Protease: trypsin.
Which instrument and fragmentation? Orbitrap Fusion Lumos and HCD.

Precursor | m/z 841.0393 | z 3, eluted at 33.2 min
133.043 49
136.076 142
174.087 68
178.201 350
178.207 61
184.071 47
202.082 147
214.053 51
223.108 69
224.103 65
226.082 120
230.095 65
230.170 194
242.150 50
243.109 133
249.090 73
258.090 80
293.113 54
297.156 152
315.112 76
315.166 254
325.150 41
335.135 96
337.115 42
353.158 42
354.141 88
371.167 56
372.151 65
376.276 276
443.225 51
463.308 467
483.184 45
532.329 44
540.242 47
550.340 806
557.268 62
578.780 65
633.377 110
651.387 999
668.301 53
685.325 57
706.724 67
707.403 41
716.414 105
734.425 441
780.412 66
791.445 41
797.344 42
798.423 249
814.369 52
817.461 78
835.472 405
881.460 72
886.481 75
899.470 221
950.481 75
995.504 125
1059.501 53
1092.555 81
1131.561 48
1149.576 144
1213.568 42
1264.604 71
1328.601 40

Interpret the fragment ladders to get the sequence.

The precursor's neutral mass is 2520.096 Da, given m/z 841.0393 and charge 3+.

y ions: C-terminus first, starting mass water plus a proton (19.018):
y1 376.276: +357.258 = K(+229.16)
y2 463.308: +87.032 = S
y3 550.340: +87.032 = S
y4 651.387: +101.047 = T
y5 798.423: +147.036 = M(+15.99)
y6 899.470: +101.047 = T
y7 1059.501: +160.031 = C(+57.02)
y9 1213.568: +154.067 = a gap that fits G + P (order open)
y10 1328.601: +115.033 = D
Gap from the last y ion to MH+: 1192.50 = a gap, left open

b series, N-terminal residue first, counted from a proton (1.007):
b2 202.082: +201.075 = a gap that fits N + S (order open)
b3 315.166: +113.084 = L/I
b4 443.225: +128.059 = Q
b5 557.268: +114.043 = N
b6 685.325: +128.057 = Q
b7 814.369: +129.044 = E

Across the two ladders, b 814.369 to the complement of y 1328.601: 379.14 = a gap, left open

Reading, N- to C-terminus: (201.075 Da)LQNQE(379.14 Da)D(154.067 Da)C(cam)TM(ox)TSSK(tmt) (unresolved stretches are given as masses). L is written for L/I.

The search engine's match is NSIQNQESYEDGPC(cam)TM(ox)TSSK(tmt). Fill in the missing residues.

201.075 = NS (calculated 201.075)
379.14 = SYE (calculated 379.138)
154.067 = GP (calculated 154.074)
Calculated mass 2520.095 Da; observed 2520.096 Da.

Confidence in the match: near certain, 99%
Ions assigned:
y4+ 651.387
y3+ 550.340
y2+ 463.308
y5-CH4SO+ 734.425
y6-CH4SO+ 835.472
y1+ 376.276
b3+ 315.166
y5+ 798.423
y6+ 899.470
intact tag 230.170
b3-H2O+ 297.156
b2+ 202.082
y9-CH4SO+ 1149.576
imm(Y) 136.076
internal QN 243.109
y7-CH4SO+ 995.504
y4-H2O+ 633.377
internal NQE-H2O 354.141
y8-CH4SO+ 1092.555
internal PC(cam) 258.090
internal GPC(cam) 315.112
internal TM(ox) 249.090
y6-H2O+ 881.460
y10-CH4SO+ 1264.604
a2+ 174.087
y5-H2O+ 780.412
internal PC(cam)-CO 230.095
y8++ 578.780
internal NQE 372.151
b5+ 557.268
b6+ 685.325
internal QNQ 371.167
internal YE 293.113
b6-NH3+ 668.301
y7+ 1059.501
b7+ 814.369
b4+ 443.225
internal IQ 242.150
imm(C(cam)) 133.043
b2-H2O+ 184.071
b5-NH3+ 540.242
y3-H2O+ 532.329
y9+ 1213.568
b7-NH3+ 797.344
y10+ 1328.601